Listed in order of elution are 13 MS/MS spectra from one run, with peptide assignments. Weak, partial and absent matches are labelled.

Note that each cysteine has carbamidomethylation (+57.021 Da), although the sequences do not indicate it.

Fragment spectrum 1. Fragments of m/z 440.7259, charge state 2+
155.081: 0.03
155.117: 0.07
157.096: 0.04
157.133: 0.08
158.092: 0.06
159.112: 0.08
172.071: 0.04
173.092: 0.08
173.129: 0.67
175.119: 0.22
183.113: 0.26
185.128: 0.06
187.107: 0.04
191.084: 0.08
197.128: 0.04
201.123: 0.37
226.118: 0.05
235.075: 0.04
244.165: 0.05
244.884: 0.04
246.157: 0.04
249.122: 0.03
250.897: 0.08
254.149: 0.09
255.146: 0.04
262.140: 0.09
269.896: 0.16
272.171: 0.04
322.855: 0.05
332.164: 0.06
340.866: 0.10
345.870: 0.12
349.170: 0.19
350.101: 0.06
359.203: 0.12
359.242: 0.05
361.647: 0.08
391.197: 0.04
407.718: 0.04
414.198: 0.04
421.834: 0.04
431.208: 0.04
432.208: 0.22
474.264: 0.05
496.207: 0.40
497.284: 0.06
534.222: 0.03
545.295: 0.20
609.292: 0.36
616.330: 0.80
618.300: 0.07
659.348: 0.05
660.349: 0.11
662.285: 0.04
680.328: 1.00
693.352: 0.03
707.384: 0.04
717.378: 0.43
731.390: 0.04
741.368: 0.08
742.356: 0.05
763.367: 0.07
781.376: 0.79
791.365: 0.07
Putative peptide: VTAIM[Oxidation]SDK (almost certain, 99%)
Peak assignments: 680.328 [y6]; 616.330 [y6-CH4SO]; 781.376 [y7]; 173.129 [a2]; 717.378 [y7-CH4SO]; 496.207 [y4]; 201.123 [b2]; 609.292 [y5]; 183.113 [b2-H2O]; 432.208 [y4-CH4SO]; 545.295 [y5-CH4SO]; 349.170 [y3]; 254.149 [b3-H2O]; 262.140 [y2]; 173.092 [TA internal]; 157.133 [AI-CO internal]; 763.367 [y7-H2O]; 350.101 [M[Oxidation]SD internal]; 185.128 [AI internal]; 332.164 [AIM[Oxidation] internal]; 244.165 [a3]; 235.075 [M[Oxidation]S internal]; 155.081 [TA-H2O internal]

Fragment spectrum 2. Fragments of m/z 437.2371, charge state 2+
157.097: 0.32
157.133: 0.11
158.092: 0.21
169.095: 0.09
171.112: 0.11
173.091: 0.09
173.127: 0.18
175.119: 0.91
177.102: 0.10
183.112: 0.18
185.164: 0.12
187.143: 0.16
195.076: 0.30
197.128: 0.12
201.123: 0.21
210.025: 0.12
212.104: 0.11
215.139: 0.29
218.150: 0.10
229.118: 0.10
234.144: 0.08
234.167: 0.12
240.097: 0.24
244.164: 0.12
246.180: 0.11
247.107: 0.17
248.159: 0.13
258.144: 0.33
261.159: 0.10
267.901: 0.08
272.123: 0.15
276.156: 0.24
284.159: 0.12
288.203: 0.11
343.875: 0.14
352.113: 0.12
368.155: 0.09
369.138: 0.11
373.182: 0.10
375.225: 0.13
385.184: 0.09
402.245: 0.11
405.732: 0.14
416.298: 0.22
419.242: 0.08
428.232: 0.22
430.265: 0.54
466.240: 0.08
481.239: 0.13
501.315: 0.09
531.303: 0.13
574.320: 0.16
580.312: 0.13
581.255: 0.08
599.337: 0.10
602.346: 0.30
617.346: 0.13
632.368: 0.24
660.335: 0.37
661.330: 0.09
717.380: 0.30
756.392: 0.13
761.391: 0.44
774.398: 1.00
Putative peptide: VGDATPSVK (almost certain, 99%)
Peak assignments: 774.398 [y8]; 430.265 [y4]; 157.097 [b2]; 717.380 [y7]; 602.346 [y6]; 428.232 [prec-H2O(2+)]; 272.123 [b3]; 756.392 [y8-H2O]; 284.159 [PSV internal]; 246.180 [y2]

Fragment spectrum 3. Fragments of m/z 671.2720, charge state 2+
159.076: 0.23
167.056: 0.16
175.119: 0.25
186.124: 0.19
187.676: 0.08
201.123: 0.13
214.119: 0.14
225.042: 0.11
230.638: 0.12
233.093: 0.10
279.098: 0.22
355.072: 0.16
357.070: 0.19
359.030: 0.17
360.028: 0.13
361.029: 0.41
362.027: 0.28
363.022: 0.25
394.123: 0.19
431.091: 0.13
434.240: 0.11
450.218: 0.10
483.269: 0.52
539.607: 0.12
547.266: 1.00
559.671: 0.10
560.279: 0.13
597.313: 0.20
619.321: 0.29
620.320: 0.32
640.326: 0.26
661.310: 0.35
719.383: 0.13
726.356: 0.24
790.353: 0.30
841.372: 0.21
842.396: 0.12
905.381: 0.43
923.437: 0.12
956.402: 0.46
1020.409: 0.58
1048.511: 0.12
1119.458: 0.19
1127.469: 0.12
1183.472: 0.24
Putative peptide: SAYDDENPQM[Oxidation]R (almost certain, 99%)
Peak assignments: 547.266 [y4]; 1020.409 [b9]; 483.269 [y4-CH4SO]; 905.381 [y7]; 661.310 [y5]; 790.353 [y6]; 175.119 [y1]; 1183.472 [y9]; 726.356 [y6-CH4SO]; 159.076 [b2]; 597.313 [y5-CH4SO]; 394.123 [YDD internal]; 450.218 [y3]

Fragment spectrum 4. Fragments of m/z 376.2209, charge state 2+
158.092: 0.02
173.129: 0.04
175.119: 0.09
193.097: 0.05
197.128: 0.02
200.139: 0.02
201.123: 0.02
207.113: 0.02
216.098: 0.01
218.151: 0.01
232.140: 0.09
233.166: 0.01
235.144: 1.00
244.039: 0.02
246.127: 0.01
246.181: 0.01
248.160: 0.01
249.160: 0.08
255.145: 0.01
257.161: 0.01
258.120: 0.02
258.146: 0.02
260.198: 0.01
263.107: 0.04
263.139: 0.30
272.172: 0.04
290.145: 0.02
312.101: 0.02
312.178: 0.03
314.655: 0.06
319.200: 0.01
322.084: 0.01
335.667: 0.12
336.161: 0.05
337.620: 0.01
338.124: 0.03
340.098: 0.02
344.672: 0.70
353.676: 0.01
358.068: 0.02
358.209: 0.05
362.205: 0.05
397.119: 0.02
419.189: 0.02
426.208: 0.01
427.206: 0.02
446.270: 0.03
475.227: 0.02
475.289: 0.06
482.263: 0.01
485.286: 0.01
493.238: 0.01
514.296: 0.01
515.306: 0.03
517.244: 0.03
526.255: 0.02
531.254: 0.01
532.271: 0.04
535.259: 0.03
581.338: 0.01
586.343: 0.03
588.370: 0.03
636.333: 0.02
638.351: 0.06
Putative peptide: IGVYTAK (about even, 45%); LGVYTAK (about even, 45%)
Peak assignments (first sequence): 638.351 [y6]; 200.139 [y2-H2O]; 201.123 [y2-NH3]; 482.263 [y4]; 218.151 [y2]; 581.338 [y5]; 319.200 [y3]

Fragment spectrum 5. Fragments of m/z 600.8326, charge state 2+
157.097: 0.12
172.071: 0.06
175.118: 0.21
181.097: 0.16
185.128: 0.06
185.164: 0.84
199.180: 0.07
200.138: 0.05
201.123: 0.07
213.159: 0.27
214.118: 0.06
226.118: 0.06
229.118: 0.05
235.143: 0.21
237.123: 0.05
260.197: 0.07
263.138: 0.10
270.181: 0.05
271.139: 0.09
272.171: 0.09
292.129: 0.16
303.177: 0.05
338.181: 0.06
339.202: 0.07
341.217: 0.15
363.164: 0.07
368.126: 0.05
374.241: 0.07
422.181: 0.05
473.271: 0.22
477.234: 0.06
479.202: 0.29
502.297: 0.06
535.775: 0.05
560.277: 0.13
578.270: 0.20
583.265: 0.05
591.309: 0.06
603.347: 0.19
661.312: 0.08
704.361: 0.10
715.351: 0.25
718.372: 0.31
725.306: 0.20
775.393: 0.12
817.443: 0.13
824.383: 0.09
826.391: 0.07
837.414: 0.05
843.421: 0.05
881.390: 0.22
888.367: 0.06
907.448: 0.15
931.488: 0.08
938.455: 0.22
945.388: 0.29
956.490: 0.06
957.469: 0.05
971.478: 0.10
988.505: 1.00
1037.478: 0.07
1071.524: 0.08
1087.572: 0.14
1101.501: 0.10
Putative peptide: IVGNVDTNQLK (almost certain, 99%)
Peak assignments: 988.505 [y9]; 185.164 [a2]; 718.372 [y6]; 213.159 [b2]; 603.347 [y5]; 1087.572 [y10]; 817.443 [y7]; 971.478 [y9-NH3]; 271.139 [VGN internal]; 931.488 [y8]; 260.197 [y2]; 502.297 [y4]; 270.181 [b3]; 535.775 [y10-NH3(2+)]

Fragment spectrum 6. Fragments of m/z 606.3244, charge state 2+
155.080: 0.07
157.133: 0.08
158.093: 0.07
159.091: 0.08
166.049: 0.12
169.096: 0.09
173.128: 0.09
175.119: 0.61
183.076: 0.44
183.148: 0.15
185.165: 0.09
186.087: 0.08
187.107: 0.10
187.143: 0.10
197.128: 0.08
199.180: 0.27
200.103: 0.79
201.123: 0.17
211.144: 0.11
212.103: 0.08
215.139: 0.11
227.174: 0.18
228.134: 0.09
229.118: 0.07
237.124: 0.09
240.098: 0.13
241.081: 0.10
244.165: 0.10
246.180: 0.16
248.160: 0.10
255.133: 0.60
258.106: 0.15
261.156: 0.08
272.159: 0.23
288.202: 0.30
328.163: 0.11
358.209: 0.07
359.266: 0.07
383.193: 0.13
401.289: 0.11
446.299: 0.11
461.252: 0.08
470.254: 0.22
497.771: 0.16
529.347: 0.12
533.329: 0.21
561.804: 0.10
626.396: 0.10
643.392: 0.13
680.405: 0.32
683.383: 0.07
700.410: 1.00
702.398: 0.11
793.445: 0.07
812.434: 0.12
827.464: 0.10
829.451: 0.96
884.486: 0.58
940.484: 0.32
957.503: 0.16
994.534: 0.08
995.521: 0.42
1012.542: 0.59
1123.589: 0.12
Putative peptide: AQQGFFSSLVK (almost certain, 99%)
Peak assignments: 200.103 [b2]; 1012.542 [y9]; 884.486 [y8]; 183.076 [b2-NH3]; 995.521 [y9-NH3]; 680.405 [y6]; 533.329 [y5]; 497.771 [y9-H2O(2+)]; 246.180 [y2]; 1123.589 [y10-NH3]; 446.299 [y4]; 328.163 [b3]; 827.464 [y7]; 561.804 [y10-H2O(2+)]; 994.534 [y9-H2O]; 359.266 [y3]

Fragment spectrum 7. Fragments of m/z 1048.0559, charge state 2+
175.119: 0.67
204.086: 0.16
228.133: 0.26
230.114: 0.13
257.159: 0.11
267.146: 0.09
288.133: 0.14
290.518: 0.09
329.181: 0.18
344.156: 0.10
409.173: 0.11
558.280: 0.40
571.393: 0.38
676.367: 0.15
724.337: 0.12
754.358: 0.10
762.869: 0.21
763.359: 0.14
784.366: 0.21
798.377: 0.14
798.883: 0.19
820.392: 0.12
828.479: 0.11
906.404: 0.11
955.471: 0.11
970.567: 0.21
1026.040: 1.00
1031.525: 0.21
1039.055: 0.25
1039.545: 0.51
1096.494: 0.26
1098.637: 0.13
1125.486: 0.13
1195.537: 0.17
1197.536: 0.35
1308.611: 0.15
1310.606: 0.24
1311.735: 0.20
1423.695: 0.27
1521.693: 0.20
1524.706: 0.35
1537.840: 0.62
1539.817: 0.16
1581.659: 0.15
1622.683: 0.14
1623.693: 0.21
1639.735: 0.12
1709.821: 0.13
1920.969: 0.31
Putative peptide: TWGGRPENVQAAQEALLVR (almost certain, 99%)
Peak assignments: 175.119 [y1]; 1537.840 [y14]; 1039.545 [prec-NH3(2+)]; 558.280 [b5]; 571.393 [y5]; 1524.706 [b14]; 1920.969 [b18]; 228.133 [VQ internal]; 1039.055 [prec-H2O(2+)]; 762.869 [b14(2+)]; 784.366 [b7]; 970.567 [y9]; 1311.735 [y12]; 798.883 [b15(2+) 13C]; 288.133 [b2]; 798.377 [b15(2+)]; 1098.637 [y10]; 828.479 [y7]; 257.159 [y2-NH3]; 754.358 [b14-NH3(2+)]

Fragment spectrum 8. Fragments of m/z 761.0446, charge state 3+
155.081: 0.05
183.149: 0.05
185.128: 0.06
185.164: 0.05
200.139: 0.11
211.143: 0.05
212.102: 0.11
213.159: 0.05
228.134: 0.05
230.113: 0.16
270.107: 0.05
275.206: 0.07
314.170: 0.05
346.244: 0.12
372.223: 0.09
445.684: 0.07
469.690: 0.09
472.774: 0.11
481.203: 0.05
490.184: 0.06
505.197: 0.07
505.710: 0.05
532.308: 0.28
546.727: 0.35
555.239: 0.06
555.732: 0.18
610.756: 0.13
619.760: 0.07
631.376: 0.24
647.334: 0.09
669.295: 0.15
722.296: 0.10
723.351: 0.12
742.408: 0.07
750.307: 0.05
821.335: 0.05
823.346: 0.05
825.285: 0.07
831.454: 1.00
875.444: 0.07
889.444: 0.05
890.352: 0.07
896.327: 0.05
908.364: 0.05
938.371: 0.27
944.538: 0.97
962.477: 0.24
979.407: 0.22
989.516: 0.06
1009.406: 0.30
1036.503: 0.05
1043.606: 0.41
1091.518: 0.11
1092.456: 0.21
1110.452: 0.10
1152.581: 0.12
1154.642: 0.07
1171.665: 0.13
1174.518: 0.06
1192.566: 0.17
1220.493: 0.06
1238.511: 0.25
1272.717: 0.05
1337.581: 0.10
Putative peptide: LPM[Oxidation]FGCTDATQVLAEVGEAKK (highly likely, 90%); PLM[Oxidation]FGCTDATQVLAEVGEAKK (less likely, 10%)
Peak assignments (first sequence): 831.454 [y8]; 944.538 [y9]; 1043.606 [y10]; 1009.406 [b9]; 532.308 [y5]; 938.371 [b8]; 1238.511 [b11]; 631.376 [y6]; 962.477 [y18(2+)]; 230.113 [TQ internal]; 1171.665 [y11]; 723.351 [y20(3+)]; 346.244 [y3]; 212.102 [TQ-H2O internal]; 200.139 [AK internal]; 472.774 [y9(2+)]; 1337.581 [b12]; 1110.452 [b10]; 722.296 [b6]; 275.206 [y2]; 742.408 [y7-H2O]; 1154.642 [y11-NH3]; 1220.493 [b11-H2O]; 1174.518 [b11-CH4SO]; 185.128 [LA internal]; 228.134 [QV internal]; 1272.717 [y12]; 185.164 [VL-CO internal]; 183.149 [a2]; 314.170 [LAE internal]; 213.159 [VL internal]; 823.346 [b7]; 211.143 [b2]

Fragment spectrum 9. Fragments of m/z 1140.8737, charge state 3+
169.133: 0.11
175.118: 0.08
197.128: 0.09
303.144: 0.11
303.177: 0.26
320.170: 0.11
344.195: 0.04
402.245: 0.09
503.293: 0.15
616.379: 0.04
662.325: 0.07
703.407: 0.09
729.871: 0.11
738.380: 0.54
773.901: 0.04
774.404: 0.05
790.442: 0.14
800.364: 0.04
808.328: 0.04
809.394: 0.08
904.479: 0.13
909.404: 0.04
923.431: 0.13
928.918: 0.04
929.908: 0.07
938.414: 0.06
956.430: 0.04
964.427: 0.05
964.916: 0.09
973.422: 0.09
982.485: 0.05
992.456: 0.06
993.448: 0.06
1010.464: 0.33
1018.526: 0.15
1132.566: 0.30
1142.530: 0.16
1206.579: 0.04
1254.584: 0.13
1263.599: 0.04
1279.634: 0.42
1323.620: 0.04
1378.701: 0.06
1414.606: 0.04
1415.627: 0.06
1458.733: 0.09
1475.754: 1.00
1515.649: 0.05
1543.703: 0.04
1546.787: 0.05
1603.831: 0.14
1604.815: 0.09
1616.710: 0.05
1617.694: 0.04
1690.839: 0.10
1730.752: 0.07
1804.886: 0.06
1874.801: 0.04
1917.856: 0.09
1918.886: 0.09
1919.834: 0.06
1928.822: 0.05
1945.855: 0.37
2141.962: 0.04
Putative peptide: YRPSSAFNSPFCTTNSGAPVFNNNSSLTVGAR (almost certain, 99%)
Peak assignments: 1475.754 [y14]; 738.380 [y14(2+)]; 1279.634 [y12]; 1945.855 [b18]; 1010.464 [b9]; 1132.566 [y11]; 303.177 [y3]; 1018.526 [y10]; 503.293 [y5]; 790.442 [y8]; 1603.831 [y16]; 904.479 [y9]; 923.431 [b8]; 1254.584 [b11]; 729.871 [y14-NH3(2+)]; 303.144 [b2-NH3]; 320.170 [b2]; 169.133 [PV-CO internal]; 1690.839 [y17]; 1458.733 [y14-NH3]; 402.245 [y4]; 197.128 [PV internal]; 1917.856 [a18]; 973.422 [b18(2+)]; 964.916 [b18-NH3(2+)]; 703.407 [y7]; 175.118 [y1]; 809.394 [b7]; 1730.752 [b15]; 662.325 [b6]; 1378.701 [y13]; 993.448 [b9-NH3]; 1804.886 [y18]; 992.456 [b9-H2O]; 1546.787 [y15]; 964.427 [b18-H2O(2+)]; 774.404 [y15(2+) 13C]; 1616.710 [b14]; 1515.649 [b13]; 1928.822 [b18-NH3]; 616.379 [y6]; 1414.606 [b12]; 909.404 [b16(2+)]; 773.901 [y15(2+)]; 1874.801 [b17]; 2141.962 [b20]; 344.195 [PVF internal]

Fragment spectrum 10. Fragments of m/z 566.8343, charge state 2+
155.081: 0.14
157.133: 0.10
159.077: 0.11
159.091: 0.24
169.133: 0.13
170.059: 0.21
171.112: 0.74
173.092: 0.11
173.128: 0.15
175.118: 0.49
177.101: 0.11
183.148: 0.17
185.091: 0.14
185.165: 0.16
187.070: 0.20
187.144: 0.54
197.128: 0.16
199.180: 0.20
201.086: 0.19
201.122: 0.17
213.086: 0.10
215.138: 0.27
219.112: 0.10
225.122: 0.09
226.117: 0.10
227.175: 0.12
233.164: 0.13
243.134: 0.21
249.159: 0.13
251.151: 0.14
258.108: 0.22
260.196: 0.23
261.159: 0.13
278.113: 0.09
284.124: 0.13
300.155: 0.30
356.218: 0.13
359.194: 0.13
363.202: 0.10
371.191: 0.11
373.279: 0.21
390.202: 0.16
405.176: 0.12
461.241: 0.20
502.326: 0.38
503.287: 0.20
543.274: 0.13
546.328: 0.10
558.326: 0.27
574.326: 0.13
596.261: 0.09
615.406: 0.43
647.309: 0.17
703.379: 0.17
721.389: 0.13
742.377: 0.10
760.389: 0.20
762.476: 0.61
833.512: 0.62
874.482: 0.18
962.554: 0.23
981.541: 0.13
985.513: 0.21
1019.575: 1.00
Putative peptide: LEIFAGELIK (almost certain, 99%)
Peak assignments: 1019.575 [y9]; 502.326 [y4]; 300.155 [GEL internal]; 558.326 [prec-NH3(2+)]; 215.138 [a2]; 260.196 [y2]; 258.108 [AGE internal]; 243.134 [b2]; 373.279 [y3]; 503.287 [b4]; 461.241 [EIFA internal]; 760.389 [b7]; 390.202 [EIF internal]; 574.326 [b5]; 356.218 [b3]; 405.176 [FAGE internal]; 371.191 [AGEL internal]; 742.377 [b7-H2O]; 546.328 [a5]; 225.122 [b2-H2O]

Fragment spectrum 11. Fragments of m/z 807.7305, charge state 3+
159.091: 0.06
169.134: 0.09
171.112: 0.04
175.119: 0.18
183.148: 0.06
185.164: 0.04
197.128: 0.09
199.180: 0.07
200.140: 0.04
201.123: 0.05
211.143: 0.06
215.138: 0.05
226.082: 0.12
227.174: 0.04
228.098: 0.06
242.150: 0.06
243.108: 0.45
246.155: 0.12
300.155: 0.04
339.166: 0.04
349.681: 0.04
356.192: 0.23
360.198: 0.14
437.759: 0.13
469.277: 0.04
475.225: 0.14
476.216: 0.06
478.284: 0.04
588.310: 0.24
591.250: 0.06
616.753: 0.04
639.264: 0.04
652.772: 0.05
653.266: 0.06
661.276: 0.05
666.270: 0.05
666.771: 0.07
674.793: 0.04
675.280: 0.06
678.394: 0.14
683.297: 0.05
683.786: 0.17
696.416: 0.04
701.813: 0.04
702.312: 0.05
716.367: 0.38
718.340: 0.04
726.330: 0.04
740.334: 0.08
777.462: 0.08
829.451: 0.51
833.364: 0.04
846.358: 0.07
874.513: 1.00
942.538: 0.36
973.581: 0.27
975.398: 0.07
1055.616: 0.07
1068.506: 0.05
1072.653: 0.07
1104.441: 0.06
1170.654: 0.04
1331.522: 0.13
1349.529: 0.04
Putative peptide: LGM[Oxidation]M[Oxidation]SFFEESGTVVPVTVVGFR (almost certain, 99%)
Peak assignments: 874.513 [y8]; 973.581 [y9]; 175.119 [y1]; 678.394 [y6]; 437.759 [y8(2+)]; 1331.522 [b12-H2O]; 777.462 [y7]; 1055.616 [y10-NH3]; 1072.653 [y10]; 846.358 [b7]; 975.398 [b8]; 1104.441 [b9]; 1349.529 [b12]; 478.284 [y4]; 171.112 [b2]

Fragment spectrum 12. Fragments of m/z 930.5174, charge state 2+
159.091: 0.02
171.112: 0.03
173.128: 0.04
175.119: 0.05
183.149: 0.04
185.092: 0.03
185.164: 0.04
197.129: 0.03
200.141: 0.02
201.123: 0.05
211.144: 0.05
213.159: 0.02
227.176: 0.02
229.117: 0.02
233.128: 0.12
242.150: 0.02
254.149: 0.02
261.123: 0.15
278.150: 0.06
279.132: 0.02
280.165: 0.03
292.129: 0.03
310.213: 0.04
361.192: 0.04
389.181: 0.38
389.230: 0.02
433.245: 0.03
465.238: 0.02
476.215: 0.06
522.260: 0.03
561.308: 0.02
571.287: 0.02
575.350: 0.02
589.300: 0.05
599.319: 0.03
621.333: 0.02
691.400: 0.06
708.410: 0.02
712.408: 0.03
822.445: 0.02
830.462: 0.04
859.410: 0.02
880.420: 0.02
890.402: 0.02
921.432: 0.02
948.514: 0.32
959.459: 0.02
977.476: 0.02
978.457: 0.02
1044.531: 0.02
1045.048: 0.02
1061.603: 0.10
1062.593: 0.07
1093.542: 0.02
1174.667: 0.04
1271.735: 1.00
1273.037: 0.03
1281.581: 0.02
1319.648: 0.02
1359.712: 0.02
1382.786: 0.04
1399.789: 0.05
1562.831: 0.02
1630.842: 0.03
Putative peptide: LSPYQPILPFEVLSTR (almost certain, 99%)
Peak assignments: 1271.735 [y11]; 389.181 [PYQ internal]; 948.514 [y8]; 261.123 [PY internal]; 233.128 [PY-CO internal]; 1061.603 [y9]; 476.215 [SPYQ internal]; 691.400 [y12-H2O(2+)]; 1399.789 [y12]; 175.119 [y1]; 211.144 [PI internal]; 201.123 [b2]; 589.300 [b5]; 185.164 [VL-CO internal]; 183.149 [PI-CO internal]; 830.462 [y14(2+)]; 1174.667 [y10]; 173.128 [a2]; 1382.786 [y12-NH3]; 292.129 [YQ internal]; 185.092 [SP internal]; 280.165 [b3-H2O]; 599.319 [PYQPI internal]; 213.159 [VL internal]; 575.350 [y5]; 571.287 [b5-H2O]; 227.176 [IL internal]; 229.117 [EV internal]

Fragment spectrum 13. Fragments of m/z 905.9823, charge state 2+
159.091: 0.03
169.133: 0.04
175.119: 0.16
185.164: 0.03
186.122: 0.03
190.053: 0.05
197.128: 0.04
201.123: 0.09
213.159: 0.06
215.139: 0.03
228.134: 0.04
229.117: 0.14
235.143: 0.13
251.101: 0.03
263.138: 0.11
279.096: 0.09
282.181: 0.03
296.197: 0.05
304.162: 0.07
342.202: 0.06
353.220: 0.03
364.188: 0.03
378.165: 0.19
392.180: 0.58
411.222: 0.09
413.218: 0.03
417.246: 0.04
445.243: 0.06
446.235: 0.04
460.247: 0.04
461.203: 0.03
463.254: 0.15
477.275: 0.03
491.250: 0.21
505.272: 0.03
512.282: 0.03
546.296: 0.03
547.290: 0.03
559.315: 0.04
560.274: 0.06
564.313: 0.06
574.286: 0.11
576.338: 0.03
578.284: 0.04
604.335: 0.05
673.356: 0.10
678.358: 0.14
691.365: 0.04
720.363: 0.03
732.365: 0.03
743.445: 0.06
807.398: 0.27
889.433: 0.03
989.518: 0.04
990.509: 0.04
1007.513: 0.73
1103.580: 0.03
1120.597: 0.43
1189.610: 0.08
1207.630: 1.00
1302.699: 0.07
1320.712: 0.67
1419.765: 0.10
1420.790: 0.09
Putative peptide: LDYVLSLTVENFLER (almost certain, 99%)
Peak assignments: 1207.630 [y10]; 1007.513 [y8]; 1320.712 [y11]; 392.180 [b3]; 1120.597 [y9]; 807.398 [y6]; 491.250 [b4]; 378.165 [DYV internal]; 175.119 [y1]; 463.254 [a4]; 229.117 [b2]; 678.358 [y5]; 235.143 [YV-CO internal]; 263.138 [YV internal]; 673.356 [b6-H2O]; 201.123 [a2]; 279.096 [DY internal]; 1189.610 [y10-H2O]; 304.162 [y2]; 1302.699 [y11-H2O]; 213.159 [VL internal]; 564.313 [y4]; 604.335 [b5]; 691.365 [b6]; 417.246 [y3]; 197.128 [LT-H2O internal]; 1103.580 [y9-NH3]; 576.338 [a5]; 185.164 [VL-CO internal]; 215.139 [LT internal]; 251.101 [DY-CO internal]; 364.188 [a3]; 889.433 [y7-NH3]; 547.290 [y4-NH3]

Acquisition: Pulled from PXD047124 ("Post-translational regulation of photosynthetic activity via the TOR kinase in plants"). Sample source (organism): Nicotiana benthamiana. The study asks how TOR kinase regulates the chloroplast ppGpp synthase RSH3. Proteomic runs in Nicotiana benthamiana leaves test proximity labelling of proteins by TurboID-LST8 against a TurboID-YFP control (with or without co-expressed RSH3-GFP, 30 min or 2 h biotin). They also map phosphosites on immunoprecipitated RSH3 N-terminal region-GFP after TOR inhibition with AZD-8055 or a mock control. Sample details: material: leaf; treatment: biotin labelling; time: 2 h; extract: streptavidin enrichment of biotinylated proteins. Digest: trypsin. Instrument: Q Exactive; fragmentation: HCD.